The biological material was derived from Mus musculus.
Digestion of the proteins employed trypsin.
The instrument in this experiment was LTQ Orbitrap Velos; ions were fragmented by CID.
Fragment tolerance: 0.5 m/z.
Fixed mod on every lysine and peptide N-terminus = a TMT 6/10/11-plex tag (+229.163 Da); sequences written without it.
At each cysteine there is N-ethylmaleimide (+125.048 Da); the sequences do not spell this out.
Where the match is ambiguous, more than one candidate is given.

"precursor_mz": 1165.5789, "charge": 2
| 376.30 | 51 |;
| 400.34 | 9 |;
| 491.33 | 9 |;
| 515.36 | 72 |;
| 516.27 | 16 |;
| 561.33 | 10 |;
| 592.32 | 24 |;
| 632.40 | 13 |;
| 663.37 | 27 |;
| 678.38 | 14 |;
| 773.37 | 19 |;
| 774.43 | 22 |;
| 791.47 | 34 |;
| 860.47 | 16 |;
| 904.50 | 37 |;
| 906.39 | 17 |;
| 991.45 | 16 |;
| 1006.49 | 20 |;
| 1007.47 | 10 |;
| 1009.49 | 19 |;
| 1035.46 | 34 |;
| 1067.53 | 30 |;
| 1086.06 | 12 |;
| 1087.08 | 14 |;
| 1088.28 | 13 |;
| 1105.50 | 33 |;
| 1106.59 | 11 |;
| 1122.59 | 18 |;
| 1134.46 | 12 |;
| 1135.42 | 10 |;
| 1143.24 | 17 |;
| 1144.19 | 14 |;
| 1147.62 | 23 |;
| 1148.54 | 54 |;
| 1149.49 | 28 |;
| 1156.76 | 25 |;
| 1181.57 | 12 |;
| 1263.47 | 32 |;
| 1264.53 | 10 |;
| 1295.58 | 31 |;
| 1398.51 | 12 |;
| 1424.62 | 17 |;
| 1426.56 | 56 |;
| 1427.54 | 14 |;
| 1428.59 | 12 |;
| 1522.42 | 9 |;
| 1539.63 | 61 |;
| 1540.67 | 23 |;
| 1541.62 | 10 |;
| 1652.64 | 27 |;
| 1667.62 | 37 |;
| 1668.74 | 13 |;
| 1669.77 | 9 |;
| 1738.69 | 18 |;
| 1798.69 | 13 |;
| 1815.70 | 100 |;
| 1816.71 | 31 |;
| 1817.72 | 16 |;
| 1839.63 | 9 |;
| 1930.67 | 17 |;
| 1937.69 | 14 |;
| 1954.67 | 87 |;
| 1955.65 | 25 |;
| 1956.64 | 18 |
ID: VADYCENNYIQATDK (prob. 99%)
PTMs: only the fixed ones | Molecular formula: C96[13C]8H158N22[15N]2O34S | Calculated monoisotopic mass: 2329.1302 Da | Precursor mass error: +5.6 ppm | Bonds covered: 13 of 14 | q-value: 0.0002 | From protein: Abl interactor 1 (Abi1, Q8CBW3) | Location: 29-43 | Taxon: Mus musculus | Precursor neutral mass: 2329.143 Da
Peak annotations: 1815.70 = y12, 1954.67 = b14, 515.36 = b3, 1539.63 = b10, 1426.56 = b9, 376.30 = y1, 904.50 = y6, 1667.62 = b11, 1035.46 = b6, 791.47 = y5, 1263.47 = b8, 1816.71 = y12 isotope, 1295.58 = y9, 1067.53 = y7, 1149.49 = b7, 663.37 = y4, 1652.64 = y11, 1955.65 = b14 isotope, 1156.76 = prec-H2O++, 592.32 = y3, 1540.67 = b10 isotope, 774.43 = y5-NH3, 773.37 = y5-H2O, 1738.69 = b12, 1424.62 = y10, 906.39 = b5, 1930.67 = y13, 516.27 = b3 isotope, 678.38 = b4, 1937.69 = b14-NH3, 1427.54 = b9 isotope, 1668.74 = b11 isotope, 1798.69 = y12-NH3, 1181.57 = y8, 1264.53 = b8 isotope, 400.34 = b2, 491.33 = y2